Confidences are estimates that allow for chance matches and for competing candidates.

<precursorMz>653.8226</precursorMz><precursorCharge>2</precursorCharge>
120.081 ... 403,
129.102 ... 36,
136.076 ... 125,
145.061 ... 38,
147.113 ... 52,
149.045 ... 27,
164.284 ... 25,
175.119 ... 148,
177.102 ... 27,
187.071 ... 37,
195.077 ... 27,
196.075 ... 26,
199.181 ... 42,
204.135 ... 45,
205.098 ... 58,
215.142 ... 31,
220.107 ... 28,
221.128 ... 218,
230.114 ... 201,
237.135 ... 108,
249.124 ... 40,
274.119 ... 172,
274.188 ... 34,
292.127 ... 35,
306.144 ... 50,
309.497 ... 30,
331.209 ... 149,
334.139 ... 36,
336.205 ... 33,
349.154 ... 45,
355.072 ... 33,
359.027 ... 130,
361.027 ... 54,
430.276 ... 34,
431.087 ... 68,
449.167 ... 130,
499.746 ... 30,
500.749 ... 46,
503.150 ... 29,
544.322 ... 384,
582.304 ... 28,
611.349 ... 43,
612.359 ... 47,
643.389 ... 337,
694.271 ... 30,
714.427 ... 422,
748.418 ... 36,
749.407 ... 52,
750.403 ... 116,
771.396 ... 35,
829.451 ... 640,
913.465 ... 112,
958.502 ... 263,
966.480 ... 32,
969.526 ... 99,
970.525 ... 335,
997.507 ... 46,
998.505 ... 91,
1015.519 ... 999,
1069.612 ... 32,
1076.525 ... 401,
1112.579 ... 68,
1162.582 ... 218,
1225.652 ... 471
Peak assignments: 175.119 -> y1; 274.188 -> y2; 331.209 -> y3; 430.276 -> y4; 544.322 -> y5; 643.389 -> y6; 714.427 -> y7; 829.451 -> y8; 958.502 -> y9; 1015.519 -> y10; 1162.582 -> y11; 145.061 -> b1; 292.127 -> b2; 349.154 -> b3; 997.507 -> y10-H2O; 998.505 -> y10-NH3; 499.746 -> y10-NH3^2; 274.119 -> b2-H2O; 177.102 -> internal-FG-CO; 187.071 -> internal-GE; 205.098 -> internal-FG; 334.139 -> internal-FGE; 449.167 -> internal-FGED; 120.081 -> imm F
Top hit: [Carbamyl]-TFGEDAVNVGVR
How sure: high
Close rivals: none
Formula: C55H87N17O20 | Calculated monoisotopic mass: 1305.6313 Da | Error: -0.5 ppm | Bond coverage: 11 of 11 | From protein: Hypoxia up-regulated protein 1 (LOC113508064, A0A7E5X2D5) | Residues: 74-85 | Protein's organism: Trichoplusia ni | Observed mass: 1305.631 Da

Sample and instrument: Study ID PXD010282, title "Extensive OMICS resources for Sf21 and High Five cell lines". Organisms in this study: Spodoptera frugiperda and Trichoplusia ni. Experimental condition: strain: High Five; material: cells; extract: tryptic peptides, high pH reversed-phase prefractionated; method: MaxQuant Andromeda peak list, HCD FTMS. Proteolytic enzyme: trypsin. Fragment peaks have been charge-reduced to 1+ wherever their charge could be determined.